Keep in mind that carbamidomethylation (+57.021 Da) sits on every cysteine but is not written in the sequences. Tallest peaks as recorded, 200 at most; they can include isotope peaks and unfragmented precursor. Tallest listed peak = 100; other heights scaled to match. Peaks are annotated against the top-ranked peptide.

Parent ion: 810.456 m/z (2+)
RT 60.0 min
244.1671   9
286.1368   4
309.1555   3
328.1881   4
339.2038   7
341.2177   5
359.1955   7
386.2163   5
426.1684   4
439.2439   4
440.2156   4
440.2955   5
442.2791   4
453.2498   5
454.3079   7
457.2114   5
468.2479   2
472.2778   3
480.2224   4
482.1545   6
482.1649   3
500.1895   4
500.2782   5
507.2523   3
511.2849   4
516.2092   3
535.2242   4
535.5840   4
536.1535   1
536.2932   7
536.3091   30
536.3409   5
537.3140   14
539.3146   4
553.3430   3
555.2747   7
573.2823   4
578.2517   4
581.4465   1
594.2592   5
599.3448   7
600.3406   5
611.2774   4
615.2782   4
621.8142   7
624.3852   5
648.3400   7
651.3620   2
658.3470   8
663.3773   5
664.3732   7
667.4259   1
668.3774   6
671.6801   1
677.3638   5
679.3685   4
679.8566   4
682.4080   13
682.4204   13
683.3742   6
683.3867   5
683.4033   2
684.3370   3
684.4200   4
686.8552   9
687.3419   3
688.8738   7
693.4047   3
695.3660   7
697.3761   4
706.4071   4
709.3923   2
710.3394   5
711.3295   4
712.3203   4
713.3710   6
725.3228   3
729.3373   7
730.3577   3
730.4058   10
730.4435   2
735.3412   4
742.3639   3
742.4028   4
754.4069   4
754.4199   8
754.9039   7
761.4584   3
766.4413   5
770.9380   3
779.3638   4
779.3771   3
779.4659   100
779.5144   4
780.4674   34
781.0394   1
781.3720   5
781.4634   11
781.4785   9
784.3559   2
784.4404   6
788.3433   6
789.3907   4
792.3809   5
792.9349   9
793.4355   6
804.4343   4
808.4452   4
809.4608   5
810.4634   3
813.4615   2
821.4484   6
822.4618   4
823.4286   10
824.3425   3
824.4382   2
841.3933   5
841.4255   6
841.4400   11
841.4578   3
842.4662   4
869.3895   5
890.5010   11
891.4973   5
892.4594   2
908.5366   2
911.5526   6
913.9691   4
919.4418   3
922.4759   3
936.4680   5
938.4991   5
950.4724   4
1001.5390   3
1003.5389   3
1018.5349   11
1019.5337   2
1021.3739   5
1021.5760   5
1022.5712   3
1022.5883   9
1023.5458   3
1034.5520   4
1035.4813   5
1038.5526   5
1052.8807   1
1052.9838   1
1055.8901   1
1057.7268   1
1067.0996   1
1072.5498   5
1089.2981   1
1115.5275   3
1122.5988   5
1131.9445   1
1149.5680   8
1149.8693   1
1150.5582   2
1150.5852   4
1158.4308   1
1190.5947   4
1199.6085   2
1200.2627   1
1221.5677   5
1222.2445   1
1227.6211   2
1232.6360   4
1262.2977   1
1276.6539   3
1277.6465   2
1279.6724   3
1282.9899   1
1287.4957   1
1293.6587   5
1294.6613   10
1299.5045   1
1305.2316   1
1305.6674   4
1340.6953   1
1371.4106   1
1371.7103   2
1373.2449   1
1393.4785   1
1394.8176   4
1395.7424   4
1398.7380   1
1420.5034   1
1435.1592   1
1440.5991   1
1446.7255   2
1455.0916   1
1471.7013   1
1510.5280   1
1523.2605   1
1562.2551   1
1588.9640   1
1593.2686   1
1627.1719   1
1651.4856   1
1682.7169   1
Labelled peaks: y2 = 244.17, y3 = 359.20, y4 = 472.28, y6 = 682.41, y7 = 779.47, y9 = 1021.58, y9++ = 511.28, y10 = 1122.60, y12 = 1294.66, y13++ = 697.38, b6 = 599.34, b7 = 713.37, b8 = 841.44, b9 = 938.50, y7-H2O = 761.46, y8-NH3 = 890.50, y9-H2O = 1003.54, y12-H2O = 1276.65, b7-H2O = 695.37, b8-H2O = 823.43, b10-NH3 = 1018.53, internal-LVN(deam) = 328.19, internal-PPIID = 536.31, internal-PPIID iso1 = 537.31, y7 iso1 = 780.47, b8-H2O iso1 = 824.44, y8-NH3 iso1 = 891.50, b10-NH3 iso1 = 1019.53, y9 iso1 = 1022.57, y12-H2O iso1 = 1277.65
Likeliest peptide: LLVN(deam)GTNQPPIIDPK (confidence 95%)
Chemical formula: C73H122N18O23 | Theoretical neutral mass: 1618.8930 Da | Share of listed intensity explained: 35% | Neutral mass: 1618.897 Da | Residues the ladder does not order: N4-G5, P10-I11, P14-K15

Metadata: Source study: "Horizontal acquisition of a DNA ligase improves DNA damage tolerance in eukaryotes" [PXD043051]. Derived from Adineta vaga. Sample conditions: material: whole animal soluble protein extract. The protein sample was treated with trypsin for digestion. Run on timsTOF Pro.